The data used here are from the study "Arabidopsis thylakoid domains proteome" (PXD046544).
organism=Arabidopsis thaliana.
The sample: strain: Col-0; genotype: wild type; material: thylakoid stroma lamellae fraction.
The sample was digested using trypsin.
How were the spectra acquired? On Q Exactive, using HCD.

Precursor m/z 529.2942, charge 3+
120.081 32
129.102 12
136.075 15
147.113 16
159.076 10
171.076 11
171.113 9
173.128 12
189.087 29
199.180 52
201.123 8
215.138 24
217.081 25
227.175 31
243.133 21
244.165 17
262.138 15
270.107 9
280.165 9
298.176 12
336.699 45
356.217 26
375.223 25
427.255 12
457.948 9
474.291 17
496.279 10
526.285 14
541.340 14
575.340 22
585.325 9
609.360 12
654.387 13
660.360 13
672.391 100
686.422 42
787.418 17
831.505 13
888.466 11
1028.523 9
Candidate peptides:
* LLELASATDPTVLDK, confident
PTMs: none
Chemical formula: C70H120N16O25
Calculated monoisotopic mass: 1584.8611 Da
Error: -0.2 ppm
Matched intensity: 75%
Cleavages seen: 10 of 14
Measured neutral mass: 1584.861 Da
Interpreted peaks:
147.113: y_1
262.138: y_2
375.223: y_3
474.291: y_4
575.340: y_5
672.391: y_6
336.699: y_6 2+
787.418: y_7
888.466: y_8
227.175: b_2
356.217: b_3
129.102: y_1-H2O
654.387: y_6-H2O
1028.523: y_10-H2O
609.360: b_6-H2O
199.180: a_2
159.076: int(AS)
173.128: int(TV-CO)
189.087: int(TD-CO)
201.123: int(TV)
215.138: int(LE-CO)
217.081: int(TD)
243.133: int(LE)
280.165: int(PTV-H2O)
298.176: int(PTV)
427.255: int(LELA)
526.285: int(PTVLD)